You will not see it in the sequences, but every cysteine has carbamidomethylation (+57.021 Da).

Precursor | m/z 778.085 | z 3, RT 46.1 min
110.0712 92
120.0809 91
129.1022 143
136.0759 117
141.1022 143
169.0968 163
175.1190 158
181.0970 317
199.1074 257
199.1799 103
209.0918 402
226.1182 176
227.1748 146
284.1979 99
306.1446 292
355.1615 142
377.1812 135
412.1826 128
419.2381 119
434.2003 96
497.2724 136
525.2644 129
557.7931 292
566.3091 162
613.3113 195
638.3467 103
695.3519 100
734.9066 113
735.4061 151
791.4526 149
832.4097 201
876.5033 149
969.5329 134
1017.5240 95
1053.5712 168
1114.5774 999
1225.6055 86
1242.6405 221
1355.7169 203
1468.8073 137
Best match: EPPAGEGIILLQPGKHEFPFR
How sure: very high
PTMs: none | Matched intensity: 89% | Measured neutral mass: 2331.233 Da | Order not fixed by the main ion series: E1-P2, P3-A4, G5-E6, G7-I8, G14-K15, P19-F20
Peak annotations: 1114.5774 y9+, 209.0918 b2-H2O+, 557.7931 y9++, 306.1446 b3-H2O+, 199.1074 a2+, 1242.6405 y10+, 1355.7169 y11+, 832.4097 y6+, 613.3113 y10-NH3++, 226.1182 internal QP, 1053.5712 y19++, 169.0968 internal PA, 566.3091 y4+, 175.1190 y1+, 735.4061 y12++ M+1, 791.4526 y13++, 876.5033 y15++, 227.1748 internal II, 141.1022 internal PA-CO, 355.1615 internal PAGE, 1468.8073 y12+, 377.1812 b4-H2O+, 969.5329 y17++, 525.2644 internal PAGEGI, 412.1826 internal PAGEG, 419.2381 y3+, 734.9066 y12++, 199.1799 internal II-CO, 695.3519 y5+, 284.1979 internal GII, 434.2003 b5-H2O+, 1017.5240 y8+, 110.0712 immonium H, 120.0809 immonium F, 1225.6055 y10-NH3+

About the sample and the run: The sample: run type: standard. The technique used to fragment the peptides was HCD. The sample consists of synthetic peptides.